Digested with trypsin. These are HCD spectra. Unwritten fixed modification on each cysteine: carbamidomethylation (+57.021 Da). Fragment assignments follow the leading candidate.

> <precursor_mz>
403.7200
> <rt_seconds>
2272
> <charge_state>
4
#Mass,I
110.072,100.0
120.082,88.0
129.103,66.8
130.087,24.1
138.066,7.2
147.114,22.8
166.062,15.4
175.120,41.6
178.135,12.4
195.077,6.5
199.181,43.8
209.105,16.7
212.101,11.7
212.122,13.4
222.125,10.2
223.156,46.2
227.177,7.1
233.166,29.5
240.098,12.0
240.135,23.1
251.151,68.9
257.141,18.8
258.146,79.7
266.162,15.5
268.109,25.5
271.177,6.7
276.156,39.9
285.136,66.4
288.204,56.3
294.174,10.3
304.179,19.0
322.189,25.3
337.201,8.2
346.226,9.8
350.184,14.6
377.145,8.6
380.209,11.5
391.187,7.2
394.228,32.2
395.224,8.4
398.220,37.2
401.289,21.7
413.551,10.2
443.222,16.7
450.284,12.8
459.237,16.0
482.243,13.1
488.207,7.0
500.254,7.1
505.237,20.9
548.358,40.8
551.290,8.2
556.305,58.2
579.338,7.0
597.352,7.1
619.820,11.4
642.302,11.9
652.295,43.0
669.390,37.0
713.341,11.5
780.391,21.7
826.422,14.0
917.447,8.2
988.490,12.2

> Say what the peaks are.
147.114 y1 +K
276.156 y2 +E
391.187 y3 +D
652.295 y5 +FN
780.391 y6 +K
917.447 y7 +H
988.490 y8 +A
551.290 y9²⁺ +L
619.820 y10²⁺ +H
413.551 y10³⁺
227.177 b2 +LL
129.103 y1-H2O
130.087 y1-NH3
258.146 y2-H2O
199.181 a2
322.189 int HLA
337.201 int AHK
377.145 int FND
398.220 int LFH
450.284 int LAHK
110.072 imm. H
120.082 imm. F

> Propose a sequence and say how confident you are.
LLFHLAHKFNDEK
Estimated confidence: probable
Competing matches: none close